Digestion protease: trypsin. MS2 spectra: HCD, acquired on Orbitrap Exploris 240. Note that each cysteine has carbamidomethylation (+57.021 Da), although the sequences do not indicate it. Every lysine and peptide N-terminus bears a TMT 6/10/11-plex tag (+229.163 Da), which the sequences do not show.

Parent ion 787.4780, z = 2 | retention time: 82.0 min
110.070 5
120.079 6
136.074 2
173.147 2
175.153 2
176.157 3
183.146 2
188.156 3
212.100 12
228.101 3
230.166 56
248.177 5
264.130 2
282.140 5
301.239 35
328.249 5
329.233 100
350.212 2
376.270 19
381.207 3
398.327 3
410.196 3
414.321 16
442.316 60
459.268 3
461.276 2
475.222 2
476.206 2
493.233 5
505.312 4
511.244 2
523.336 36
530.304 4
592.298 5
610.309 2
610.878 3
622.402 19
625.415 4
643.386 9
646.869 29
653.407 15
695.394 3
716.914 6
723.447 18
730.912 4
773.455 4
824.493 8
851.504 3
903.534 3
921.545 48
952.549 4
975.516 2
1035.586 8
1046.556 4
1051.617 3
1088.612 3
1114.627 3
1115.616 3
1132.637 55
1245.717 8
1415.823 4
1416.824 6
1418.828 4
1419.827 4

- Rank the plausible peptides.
  VIPNPTTVFK (99%)

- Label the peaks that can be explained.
  120.08 -> Imm-F, 212.10 -> internal-PN, 230.17 -> intact tag, 301.24 -> a1, 329.23 -> b1, 376.27 -> y1, 410.20 -> internal-PNPT, 414.32 -> a2, 442.32 -> b2, 461.28 -> y6(2+), 511.24 -> internal-PNPTT, 523.34 -> y2, 610.31 -> internal-PNPTTV, 622.40 -> y3, 625.42 -> a4, 653.41 -> b4, 723.45 -> y4, 824.49 -> y5, 851.50 -> b6, 903.53 -> y6-18, 921.55 -> y6, 952.55 -> b7, 1035.59 -> y7, 1051.62 -> b8, 1114.63 -> y8-18, 1115.62 -> y8-17, 1132.64 -> y8, 1245.72 -> y9